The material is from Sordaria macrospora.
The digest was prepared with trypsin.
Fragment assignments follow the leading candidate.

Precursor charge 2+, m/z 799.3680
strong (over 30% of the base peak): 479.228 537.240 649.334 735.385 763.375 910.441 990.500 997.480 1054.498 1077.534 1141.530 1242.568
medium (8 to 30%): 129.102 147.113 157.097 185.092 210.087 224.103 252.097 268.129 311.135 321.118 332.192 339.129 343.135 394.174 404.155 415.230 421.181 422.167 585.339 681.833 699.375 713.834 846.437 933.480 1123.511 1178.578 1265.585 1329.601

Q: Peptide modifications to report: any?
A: Yes - oxidation on M13.

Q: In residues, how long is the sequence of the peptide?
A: A total of 16 residues.

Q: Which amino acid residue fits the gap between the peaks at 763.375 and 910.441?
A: Peak-to-peak difference 147.066; matches phenylalanine (F), residue mass 147.068.

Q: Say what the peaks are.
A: {"y1-H2O": 129.102, "y1": 147.113, "PS-CO internal": 157.097, "PS internal": 185.092, "b3-NH3": 252.097, "y3": 332.192, "b4-NH3": 339.129, "y4-CH4SO": 415.230, "y4": 479.228, "y6-CH4SO": 585.339, "y6": 649.334, "y14-CH4SO^2+": 681.833, "y7-CH4SO": 699.375, "y14^2+": 713.834, "y7": 763.375, "y8": 910.441, "y9-CH4SO": 933.480, "y10-CH4SO": 990.500, "y9": 997.480, "y10": 1054.498, "y11-CH4SO": 1077.534, "y11-H2O": 1123.511, "y11": 1141.530, "y12-CH4SO": 1178.578, "y12": 1242.568, "y13": 1329.601}

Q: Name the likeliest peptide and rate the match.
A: NGPSTSGSFNGIM(+15.99)GQK
Match confidence: 0.99

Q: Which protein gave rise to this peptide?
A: Uncharacterized protein (SMACR_04199, A0A8S8ZGA8), residues 904 to 919.

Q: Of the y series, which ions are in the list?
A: y1, y3, y4, y6, y7, y8, y9, y10, y11, y12, y13 and y14.